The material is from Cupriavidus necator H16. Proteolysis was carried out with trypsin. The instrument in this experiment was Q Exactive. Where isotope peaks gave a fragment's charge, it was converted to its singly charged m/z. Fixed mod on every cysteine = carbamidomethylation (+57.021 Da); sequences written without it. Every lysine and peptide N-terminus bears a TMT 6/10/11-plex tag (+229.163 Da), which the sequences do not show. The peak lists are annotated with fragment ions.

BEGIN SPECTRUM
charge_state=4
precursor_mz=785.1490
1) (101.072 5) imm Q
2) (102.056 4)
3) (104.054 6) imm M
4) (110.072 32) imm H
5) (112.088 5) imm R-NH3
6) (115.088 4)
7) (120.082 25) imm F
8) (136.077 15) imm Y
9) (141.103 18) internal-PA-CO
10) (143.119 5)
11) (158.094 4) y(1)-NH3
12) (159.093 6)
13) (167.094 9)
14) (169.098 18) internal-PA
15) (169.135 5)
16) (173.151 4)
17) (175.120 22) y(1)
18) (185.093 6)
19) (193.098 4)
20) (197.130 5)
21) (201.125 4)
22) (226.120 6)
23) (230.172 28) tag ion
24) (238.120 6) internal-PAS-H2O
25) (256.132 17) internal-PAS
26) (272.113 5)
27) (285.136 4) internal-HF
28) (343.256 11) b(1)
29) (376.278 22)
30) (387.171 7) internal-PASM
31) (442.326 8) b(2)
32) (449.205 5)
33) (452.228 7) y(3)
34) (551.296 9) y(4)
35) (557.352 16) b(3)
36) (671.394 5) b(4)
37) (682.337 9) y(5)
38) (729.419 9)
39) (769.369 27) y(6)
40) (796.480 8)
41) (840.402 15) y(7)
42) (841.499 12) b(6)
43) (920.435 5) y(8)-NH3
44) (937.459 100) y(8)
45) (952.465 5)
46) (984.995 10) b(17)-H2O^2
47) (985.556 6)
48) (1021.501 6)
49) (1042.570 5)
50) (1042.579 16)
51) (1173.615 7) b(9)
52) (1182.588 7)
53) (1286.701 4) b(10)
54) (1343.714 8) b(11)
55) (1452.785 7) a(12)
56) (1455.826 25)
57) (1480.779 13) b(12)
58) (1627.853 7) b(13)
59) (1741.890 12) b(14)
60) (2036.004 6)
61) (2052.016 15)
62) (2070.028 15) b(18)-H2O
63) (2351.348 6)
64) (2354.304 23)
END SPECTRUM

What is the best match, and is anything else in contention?
  LVDNGIQGM(+15.99)LGHFNSGTTIPASMVYNR	99%